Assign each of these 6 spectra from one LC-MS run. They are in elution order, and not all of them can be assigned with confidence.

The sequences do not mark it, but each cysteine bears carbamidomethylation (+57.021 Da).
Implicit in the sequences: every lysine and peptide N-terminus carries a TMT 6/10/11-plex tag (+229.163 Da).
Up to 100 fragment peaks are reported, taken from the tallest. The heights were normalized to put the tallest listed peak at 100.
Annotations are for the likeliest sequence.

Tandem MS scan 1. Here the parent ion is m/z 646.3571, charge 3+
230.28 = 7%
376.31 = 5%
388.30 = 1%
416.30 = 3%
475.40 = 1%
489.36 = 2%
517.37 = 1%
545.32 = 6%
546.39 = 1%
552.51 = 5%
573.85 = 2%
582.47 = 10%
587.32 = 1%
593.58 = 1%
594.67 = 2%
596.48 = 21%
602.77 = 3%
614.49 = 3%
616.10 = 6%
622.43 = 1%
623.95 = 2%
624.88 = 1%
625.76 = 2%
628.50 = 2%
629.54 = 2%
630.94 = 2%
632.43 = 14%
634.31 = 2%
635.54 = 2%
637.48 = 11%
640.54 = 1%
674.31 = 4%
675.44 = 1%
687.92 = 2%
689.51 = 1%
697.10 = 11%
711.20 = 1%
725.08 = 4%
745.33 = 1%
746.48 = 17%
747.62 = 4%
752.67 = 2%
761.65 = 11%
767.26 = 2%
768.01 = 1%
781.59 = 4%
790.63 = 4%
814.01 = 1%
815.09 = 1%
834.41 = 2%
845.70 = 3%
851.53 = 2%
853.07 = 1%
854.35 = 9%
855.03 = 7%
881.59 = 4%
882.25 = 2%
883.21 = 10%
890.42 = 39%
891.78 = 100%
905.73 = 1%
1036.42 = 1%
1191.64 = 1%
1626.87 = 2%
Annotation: {"376.31": "y1 +K", "489.36": "y2 +L", "746.48": "y4 +PC", "552.51": "y5 2+ +K", "697.10": "y7 2+ +EC", "761.65": "y8 2+ +E", "416.30": "b1 +W", "545.32": "b2 +E", "674.31": "b3 +E", "834.41": "b4 +C", "1191.64": "b5 +K", "596.48": "b5 2+", "725.08": "b7 2+ +PC", "781.59": "b8 2+ +L", "687.92": "y7-H2O 2+", "752.67": "y8-H2O 2+", "632.43": "y6 2+ or y3-NH3", "546.39": "b2 iso1", "675.44": "b3 iso1", "747.62": "y4 iso1"}
Likeliest peptide: WEECKPCLK
Probability correct: 99%

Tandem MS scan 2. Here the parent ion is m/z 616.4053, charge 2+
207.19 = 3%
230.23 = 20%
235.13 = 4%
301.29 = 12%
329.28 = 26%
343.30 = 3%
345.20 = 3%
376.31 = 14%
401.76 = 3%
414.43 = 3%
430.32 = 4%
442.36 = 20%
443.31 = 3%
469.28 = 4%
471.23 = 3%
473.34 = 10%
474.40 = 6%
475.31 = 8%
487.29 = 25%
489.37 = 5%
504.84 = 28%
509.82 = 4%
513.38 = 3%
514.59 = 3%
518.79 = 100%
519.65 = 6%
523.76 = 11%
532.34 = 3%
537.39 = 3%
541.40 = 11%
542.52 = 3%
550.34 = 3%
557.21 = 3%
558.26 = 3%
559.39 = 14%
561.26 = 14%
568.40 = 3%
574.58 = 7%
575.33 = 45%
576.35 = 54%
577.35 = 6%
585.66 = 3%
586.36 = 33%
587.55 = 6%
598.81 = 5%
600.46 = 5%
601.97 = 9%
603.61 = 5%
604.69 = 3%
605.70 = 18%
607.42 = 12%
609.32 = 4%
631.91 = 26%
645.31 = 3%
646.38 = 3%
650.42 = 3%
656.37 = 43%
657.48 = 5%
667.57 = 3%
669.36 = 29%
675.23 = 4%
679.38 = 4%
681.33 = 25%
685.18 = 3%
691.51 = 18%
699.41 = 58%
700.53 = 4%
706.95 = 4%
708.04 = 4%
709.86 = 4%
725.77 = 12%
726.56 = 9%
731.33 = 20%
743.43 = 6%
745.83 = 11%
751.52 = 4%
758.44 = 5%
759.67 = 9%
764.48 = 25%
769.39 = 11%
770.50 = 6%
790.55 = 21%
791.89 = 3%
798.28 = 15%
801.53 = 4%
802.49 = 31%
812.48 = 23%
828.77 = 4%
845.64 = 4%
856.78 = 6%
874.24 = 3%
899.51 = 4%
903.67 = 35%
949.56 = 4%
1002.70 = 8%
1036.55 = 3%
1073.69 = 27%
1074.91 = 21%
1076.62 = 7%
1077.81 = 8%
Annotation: {"376.31": "y1 +K", "489.37": "y2 +L", "576.35": "y3 +S", "691.51": "y4 +N[Deamidated]", "790.55": "y5 +V", "903.67": "y6 +I", "329.28": "b1 +V", "442.36": "b2 +I", "541.40": "b3 +V", "656.37": "b4 +N[Deamidated]", "743.43": "b5 +S", "559.39": "y3-NH3", "301.29": "a1", "414.43": "a2", "513.38": "a3", "607.42": "prec-H2O 2+", "443.31": "b2 iso1", "542.52": "b3 iso1", "577.35": "y3 iso1", "657.48": "b4 iso1"}
Likeliest peptide: VIVN[Deamidated]SLK
Probability correct: 99%

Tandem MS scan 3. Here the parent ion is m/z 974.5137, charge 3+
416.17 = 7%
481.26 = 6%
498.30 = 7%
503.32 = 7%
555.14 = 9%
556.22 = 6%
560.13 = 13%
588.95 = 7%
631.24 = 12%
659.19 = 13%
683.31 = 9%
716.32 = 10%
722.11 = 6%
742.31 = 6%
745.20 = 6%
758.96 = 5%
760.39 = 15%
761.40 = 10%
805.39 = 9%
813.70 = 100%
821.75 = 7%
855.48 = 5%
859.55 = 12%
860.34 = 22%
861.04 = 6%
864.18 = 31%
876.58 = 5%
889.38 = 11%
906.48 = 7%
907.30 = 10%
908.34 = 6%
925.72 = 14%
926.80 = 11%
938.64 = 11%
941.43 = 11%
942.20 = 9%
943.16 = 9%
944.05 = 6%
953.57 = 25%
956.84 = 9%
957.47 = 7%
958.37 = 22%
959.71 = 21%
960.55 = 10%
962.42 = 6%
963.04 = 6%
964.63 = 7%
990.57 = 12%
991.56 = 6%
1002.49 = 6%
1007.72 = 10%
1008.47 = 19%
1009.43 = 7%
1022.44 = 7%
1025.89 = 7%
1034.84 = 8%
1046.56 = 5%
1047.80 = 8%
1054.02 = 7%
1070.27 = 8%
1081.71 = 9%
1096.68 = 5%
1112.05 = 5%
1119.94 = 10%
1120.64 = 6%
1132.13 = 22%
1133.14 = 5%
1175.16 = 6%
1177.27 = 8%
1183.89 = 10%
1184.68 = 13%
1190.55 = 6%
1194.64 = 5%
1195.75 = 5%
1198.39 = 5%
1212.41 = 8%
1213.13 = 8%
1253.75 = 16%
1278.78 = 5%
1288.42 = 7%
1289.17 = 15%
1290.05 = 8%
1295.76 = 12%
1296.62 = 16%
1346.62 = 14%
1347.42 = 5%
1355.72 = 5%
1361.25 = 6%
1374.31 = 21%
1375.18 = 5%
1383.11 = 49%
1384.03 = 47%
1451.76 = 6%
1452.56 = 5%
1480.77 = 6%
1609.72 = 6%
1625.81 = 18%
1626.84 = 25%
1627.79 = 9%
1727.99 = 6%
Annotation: {"498.30": "y4", "555.14": "y5 +G", "941.43": "y9", "1355.72": "y11 +GK", "1626.84": "y14 +PSS", "813.70": "y14 2+", "1727.99": "y15 +T", "864.18": "y15 2+", "957.47": "y16 2+ +W", "1081.71": "y18 2+ +FT", "1132.13": "y19 2+ +T", "1253.75": "y22 2+ +SGV", "1289.17": "y23 2+ +A", "416.17": "b2 +DA", "503.32": "b3 +S", "560.13": "b4 +G", "659.19": "b5 +V", "760.39": "b6 +T", "907.30": "b7 +F", "1008.47": "b8 +T", "1194.64": "b9 +W", "1295.76": "b10 +T", "1119.94": "b18 2+", "1183.89": "b19 2+ +Q[Deamidated]", "1212.41": "b20 2+ +G", "1374.31": "b23 2+ +PPE", "742.31": "b6-H2O", "889.38": "b7-H2O", "805.39": "y14-NH3 2+ or y14-H2O 2+", "908.34": "b7 iso1", "1009.43": "b8 iso1", "1627.79": "y14 iso1"}
Likeliest peptide: DASGVTFTWTPSSGKSAVQ[Deamidated]GPPER
Probability correct: 80%
Alternative assignments: DASGVTFTWTPSSGKSAVQGPPER picked at isotope +1 (prob. 5%)
The extra dalton could be deamidation or an isotope peak.

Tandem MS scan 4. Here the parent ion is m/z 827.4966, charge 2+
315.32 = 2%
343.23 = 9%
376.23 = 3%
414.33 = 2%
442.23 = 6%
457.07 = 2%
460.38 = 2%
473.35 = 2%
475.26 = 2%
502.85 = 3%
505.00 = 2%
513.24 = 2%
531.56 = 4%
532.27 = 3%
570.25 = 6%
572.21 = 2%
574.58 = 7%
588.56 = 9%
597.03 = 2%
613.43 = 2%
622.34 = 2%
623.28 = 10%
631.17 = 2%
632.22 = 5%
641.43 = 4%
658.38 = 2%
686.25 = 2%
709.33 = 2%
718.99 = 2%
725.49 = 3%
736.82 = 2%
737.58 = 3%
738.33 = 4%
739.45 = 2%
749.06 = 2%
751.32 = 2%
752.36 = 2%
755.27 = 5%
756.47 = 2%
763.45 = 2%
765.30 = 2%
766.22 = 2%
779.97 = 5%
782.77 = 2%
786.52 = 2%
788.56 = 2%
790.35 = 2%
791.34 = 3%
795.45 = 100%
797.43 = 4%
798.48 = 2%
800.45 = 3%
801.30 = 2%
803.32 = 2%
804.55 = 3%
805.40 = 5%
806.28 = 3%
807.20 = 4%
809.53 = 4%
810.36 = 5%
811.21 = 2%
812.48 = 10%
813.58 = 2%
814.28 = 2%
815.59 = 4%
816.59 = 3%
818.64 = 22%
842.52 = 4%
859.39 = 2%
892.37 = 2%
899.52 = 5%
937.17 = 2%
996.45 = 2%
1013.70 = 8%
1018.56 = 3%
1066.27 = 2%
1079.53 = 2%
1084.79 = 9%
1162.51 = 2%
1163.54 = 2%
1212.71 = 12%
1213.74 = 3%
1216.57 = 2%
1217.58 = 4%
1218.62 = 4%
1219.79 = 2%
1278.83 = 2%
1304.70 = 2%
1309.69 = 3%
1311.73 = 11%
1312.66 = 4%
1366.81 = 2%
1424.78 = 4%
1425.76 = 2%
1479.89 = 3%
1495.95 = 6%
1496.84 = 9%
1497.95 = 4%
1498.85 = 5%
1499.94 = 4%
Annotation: {"812.48": "y8", "899.52": "y9 +S", "1013.70": "y10 +N", "1084.79": "y11 +A", "1212.71": "y12 +Q", "1311.73": "y13 +V", "343.23": "b1 +L", "442.23": "b2 +V", "570.25": "b3 +Q", "641.43": "b4 +A", "755.27": "b5 +N", "842.52": "b6 +S", "1309.69": "b11", "1479.89": "b13 +GL", "795.45": "y8-NH3", "623.28": "b4-H2O", "737.58": "b5-H2O", "738.33": "b5-NH3", "1079.53": "b9-H2O", "315.32": "a1", "818.64": "prec-H2O 2+", "739.45": "b5-NH3 iso1", "756.47": "b5 iso1", "813.58": "y8 iso1", "1213.74": "y12 iso1", "1312.66": "y13 iso1"}
Likeliest peptide: LVQANSPASLVGLR
Probability correct: 99%

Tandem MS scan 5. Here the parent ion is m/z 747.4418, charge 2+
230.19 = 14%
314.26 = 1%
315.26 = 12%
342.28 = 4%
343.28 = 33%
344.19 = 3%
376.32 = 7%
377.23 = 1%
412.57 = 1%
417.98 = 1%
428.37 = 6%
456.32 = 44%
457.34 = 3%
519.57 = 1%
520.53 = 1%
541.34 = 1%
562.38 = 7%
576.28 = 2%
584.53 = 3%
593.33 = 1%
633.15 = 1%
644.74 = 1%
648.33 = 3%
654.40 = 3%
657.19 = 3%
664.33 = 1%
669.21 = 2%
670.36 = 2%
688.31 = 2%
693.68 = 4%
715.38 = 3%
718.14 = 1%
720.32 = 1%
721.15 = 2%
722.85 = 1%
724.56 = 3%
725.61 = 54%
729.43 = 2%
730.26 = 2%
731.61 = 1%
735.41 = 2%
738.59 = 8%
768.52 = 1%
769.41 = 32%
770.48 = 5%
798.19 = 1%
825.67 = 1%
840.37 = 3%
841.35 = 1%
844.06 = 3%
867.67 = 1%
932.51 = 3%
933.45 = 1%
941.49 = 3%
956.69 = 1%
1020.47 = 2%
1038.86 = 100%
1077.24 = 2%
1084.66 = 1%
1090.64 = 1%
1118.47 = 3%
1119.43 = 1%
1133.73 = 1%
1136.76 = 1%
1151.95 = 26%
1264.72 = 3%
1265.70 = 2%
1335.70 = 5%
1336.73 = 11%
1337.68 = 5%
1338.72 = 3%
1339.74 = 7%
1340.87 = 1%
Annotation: {"376.32": "y1 +K", "562.38": "y2 +W", "725.61": "y3 +Y", "840.37": "y4 +D", "941.49": "y5 +T", "1038.86": "y6 +P", "1151.95": "y7 +I", "576.28": "y7 2+", "343.28": "b1 +I", "456.32": "b2 +I", "654.40": "b4 +PT", "769.41": "b5 +D", "932.51": "b6 +Y", "1118.47": "b7 +W", "1020.47": "y6-H2O", "315.26": "a1", "428.37": "a2", "738.59": "prec-H2O 2+", "377.23": "y1 iso1", "457.34": "b2 iso1", "770.48": "b5 iso1", "841.35": "y4 iso1", "933.45": "b6 iso1", "1119.43": "b7 iso1"}
Likeliest peptide: IIPTDYWK
Probability correct: 99%

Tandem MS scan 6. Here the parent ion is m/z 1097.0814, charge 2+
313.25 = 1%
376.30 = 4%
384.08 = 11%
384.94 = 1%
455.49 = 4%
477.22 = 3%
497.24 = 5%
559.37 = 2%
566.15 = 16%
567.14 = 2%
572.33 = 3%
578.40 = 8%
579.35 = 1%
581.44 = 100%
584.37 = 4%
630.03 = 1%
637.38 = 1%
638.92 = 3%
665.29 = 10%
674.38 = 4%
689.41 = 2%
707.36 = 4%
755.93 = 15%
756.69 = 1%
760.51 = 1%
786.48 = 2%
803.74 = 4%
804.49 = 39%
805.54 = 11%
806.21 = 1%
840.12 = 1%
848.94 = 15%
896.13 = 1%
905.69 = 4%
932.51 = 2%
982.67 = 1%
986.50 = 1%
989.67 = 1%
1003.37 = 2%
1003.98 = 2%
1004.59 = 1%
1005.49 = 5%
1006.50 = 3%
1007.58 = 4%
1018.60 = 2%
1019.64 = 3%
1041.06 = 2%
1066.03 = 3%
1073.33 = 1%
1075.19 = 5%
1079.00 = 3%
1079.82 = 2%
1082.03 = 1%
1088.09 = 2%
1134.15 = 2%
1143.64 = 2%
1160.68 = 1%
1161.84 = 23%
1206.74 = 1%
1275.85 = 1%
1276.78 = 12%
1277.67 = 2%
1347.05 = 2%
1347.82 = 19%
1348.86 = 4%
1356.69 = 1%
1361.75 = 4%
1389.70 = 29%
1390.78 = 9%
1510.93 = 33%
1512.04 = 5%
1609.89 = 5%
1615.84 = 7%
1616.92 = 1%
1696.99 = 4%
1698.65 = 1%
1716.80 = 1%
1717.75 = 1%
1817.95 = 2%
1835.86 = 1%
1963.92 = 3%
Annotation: {"376.30": "y1 +K", "1276.78": "y9", "638.92": "y9 2+", "1510.93": "y11 +SF", "755.93": "y11 2+", "581.44": "b3 +TYS", "665.29": "b4-NH3", "1277.67": "y9 iso1", "1512.04": "y11 iso1"}
Likeliest peptide: TYSTSFTPMYHAVTK picked at isotope +1
Probability correct: 45%

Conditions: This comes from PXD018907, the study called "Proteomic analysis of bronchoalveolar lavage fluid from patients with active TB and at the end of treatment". Origin (species): Homo sapiens. Experimental condition: material: bronchoalveolar lavage fluid supernatant; mixed groups: active TB pretreatment and end of treatment in one TMT set; extract: albumin and IgG depleted, C18 StageTip fractionated peptides; fraction: fraction 7. Protease: trypsin. Instrument: Orbitrap Fusion Lumos; fragmentation: CID. Expect fragment mass errors of up to 0.5 m/z.